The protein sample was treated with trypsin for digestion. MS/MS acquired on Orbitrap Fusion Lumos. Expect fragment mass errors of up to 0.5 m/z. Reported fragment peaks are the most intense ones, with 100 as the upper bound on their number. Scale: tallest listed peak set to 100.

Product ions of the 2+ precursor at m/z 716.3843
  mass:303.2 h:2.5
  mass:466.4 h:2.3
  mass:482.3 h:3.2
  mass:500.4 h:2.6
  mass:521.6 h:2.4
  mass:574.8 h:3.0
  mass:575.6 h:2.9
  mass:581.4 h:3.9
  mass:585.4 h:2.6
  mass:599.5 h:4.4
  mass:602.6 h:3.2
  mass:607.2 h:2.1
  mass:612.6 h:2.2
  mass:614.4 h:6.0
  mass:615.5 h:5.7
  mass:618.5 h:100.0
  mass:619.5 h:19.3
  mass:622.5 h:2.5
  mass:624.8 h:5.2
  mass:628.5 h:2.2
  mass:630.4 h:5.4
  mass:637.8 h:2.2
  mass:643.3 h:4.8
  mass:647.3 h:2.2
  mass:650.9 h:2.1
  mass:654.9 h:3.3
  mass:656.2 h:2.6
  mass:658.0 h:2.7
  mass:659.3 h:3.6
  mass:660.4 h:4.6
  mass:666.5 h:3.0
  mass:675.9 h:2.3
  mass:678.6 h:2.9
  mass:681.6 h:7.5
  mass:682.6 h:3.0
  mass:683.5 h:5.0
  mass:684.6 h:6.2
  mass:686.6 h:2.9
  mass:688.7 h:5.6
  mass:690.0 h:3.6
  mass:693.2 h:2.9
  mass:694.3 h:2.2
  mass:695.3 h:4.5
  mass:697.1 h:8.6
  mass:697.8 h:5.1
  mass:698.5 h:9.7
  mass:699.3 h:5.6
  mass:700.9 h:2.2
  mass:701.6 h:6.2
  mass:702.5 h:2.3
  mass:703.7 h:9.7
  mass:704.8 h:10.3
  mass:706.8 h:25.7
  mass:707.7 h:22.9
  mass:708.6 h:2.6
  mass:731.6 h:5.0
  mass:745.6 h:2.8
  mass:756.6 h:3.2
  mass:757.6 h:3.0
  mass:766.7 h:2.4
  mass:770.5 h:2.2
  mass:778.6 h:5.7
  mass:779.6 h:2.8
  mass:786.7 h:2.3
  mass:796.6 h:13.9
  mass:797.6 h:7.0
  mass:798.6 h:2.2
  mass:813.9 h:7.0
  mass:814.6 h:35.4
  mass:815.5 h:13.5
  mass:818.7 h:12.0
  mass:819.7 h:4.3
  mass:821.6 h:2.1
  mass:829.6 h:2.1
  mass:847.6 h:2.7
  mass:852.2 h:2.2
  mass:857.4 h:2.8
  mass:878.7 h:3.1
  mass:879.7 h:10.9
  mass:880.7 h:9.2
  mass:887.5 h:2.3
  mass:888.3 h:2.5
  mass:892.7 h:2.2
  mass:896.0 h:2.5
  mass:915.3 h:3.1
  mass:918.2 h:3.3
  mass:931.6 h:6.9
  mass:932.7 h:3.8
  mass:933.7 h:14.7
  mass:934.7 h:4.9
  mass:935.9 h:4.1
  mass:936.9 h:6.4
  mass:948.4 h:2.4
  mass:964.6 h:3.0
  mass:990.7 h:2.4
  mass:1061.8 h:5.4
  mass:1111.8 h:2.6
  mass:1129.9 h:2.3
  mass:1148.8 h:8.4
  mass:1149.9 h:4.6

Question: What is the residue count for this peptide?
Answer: 13 amino acid residues.

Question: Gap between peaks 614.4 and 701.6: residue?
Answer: The gap amounts to 87.2; the matching residue is serine (S) at residue mass 87.0.

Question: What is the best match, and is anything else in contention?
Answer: LAVSQDSIPAFQR - 99%

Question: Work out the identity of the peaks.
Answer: [(521.6, "y4"), (614.4, "b6"), (618.5, "y5"), (619.5, "y5 isotope"), (683.5, "b7-18"), (684.6, "b7-17"), (701.6, "b7"), (702.5, "b7 isotope"), (731.6, "y6"), (796.6, "b8-18"), (814.6, "b8"), (815.5, "b8 isotope"), (818.7, "y7"), (819.7, "y7 isotope"), (933.7, "y8"), (934.7, "y8 isotope"), (1061.8, "y9"), (1111.8, "b11-18"), (1148.8, "y10"), (1149.9, "y10 isotope")]

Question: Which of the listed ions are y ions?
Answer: y4, y5, y6, y7, y8, y9 and y10.

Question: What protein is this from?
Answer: Glucosidase II subunit alpha (SELMODRAFT_169507, D8R936), residues 743 to 755 (not unique: other genes encoding it, 1).